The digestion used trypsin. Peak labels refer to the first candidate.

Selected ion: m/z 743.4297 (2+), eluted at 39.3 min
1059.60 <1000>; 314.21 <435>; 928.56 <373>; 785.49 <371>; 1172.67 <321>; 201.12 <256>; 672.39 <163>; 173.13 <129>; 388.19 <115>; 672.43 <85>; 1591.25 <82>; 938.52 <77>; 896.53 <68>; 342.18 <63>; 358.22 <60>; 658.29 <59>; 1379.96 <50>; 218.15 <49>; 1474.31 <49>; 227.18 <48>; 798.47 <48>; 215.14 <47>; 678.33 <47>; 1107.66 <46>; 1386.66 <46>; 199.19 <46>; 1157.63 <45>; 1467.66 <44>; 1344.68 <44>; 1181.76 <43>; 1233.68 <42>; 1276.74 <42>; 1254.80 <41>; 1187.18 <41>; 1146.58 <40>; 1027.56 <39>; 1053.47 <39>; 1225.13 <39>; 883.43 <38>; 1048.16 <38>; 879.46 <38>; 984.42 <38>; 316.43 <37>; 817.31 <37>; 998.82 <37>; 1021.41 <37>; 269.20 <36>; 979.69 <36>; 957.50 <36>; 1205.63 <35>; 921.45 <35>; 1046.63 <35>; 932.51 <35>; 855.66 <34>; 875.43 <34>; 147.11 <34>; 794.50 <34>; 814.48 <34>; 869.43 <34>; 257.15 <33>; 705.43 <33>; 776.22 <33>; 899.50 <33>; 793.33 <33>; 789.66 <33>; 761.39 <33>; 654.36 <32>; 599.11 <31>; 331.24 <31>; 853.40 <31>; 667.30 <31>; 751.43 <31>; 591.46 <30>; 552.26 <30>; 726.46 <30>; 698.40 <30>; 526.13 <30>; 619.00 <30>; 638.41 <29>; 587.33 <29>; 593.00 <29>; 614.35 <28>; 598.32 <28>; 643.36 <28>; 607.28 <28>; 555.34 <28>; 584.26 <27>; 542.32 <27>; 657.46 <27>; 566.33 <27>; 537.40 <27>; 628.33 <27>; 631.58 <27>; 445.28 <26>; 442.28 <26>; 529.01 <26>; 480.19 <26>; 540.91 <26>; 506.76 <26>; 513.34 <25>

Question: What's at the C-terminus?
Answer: Lysine, written K.

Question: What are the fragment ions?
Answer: 1059.60 = y9 | 314.21 = b3 | 928.56 = y8 | 785.49 = y7 | 1172.67 = y10 | 201.12 = b2 | 173.13 = a2 | 388.19 = int(IME(me)) | 342.18 = int(INN) | 358.22 = int(LIM) | 218.15 = y2 | 147.11 = y1 | 814.48 = b7 | 331.24 = y3 | 445.28 = y4

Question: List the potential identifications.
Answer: TVLIME(me)LINNIAK (highly likely, 90%)

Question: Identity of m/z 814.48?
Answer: It is b7 at m/z 814.48: the first 7 residues (TVLIMEL), charge 1+.

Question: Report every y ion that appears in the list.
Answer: y1, y2, y3, y4, y7, y8, y9 and y10.